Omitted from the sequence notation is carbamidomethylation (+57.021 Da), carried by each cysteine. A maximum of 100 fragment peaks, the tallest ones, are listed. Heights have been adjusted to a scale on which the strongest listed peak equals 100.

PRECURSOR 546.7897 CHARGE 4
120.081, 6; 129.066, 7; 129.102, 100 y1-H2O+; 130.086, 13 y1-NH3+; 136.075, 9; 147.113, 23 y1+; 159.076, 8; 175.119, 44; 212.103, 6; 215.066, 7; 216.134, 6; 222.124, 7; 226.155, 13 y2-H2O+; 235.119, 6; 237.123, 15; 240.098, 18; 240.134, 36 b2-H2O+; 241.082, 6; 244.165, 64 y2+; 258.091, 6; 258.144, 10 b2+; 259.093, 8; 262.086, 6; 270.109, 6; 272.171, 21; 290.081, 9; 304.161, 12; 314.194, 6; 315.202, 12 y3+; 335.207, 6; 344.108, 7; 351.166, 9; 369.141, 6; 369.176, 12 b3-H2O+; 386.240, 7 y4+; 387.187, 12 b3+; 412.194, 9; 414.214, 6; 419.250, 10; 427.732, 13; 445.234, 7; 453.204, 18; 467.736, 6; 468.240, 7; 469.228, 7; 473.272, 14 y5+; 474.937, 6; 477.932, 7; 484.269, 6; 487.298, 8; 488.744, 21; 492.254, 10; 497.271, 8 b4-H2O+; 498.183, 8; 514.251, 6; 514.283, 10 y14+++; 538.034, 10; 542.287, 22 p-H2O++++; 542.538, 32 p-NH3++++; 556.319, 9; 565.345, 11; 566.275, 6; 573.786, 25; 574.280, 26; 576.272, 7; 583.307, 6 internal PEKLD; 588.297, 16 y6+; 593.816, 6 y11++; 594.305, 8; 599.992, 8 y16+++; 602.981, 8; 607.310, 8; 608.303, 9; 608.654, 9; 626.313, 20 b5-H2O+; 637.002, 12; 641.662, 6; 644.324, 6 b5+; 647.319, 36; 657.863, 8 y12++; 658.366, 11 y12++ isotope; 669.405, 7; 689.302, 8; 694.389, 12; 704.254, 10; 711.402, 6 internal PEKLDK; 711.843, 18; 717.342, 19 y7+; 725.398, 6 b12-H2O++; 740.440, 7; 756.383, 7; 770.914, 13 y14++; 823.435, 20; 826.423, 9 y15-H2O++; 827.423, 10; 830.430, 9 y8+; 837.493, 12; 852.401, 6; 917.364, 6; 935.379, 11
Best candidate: EKEKEPEKLDKLEN(deam)SAAPK
Reliability: confident
Modifications: deamidation on N14
Elemental formula: C94H158N24O35
Monoisotopic mass: 2183.1321 Da
Intensity explained: 42%
Protein match: Splicing factor 3B subunit 2 (SF3B2, Q13435)
Observed mass: 2183.130 Da
Residues whose order the peaks leave open: E1-K2, K4-E5, P6-E7, L9-K11

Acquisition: This one is from Homo sapiens. Sample conditions: clinical group: histologically normal; time: fetal; material: testis; extract: basic reversed-phase peptide fractionation; method: basic reversed-phase fractionation, LTQ Orbitrap Elite; fraction: 02. The protease used was trypsin. How were the ions fragmented? By HCD.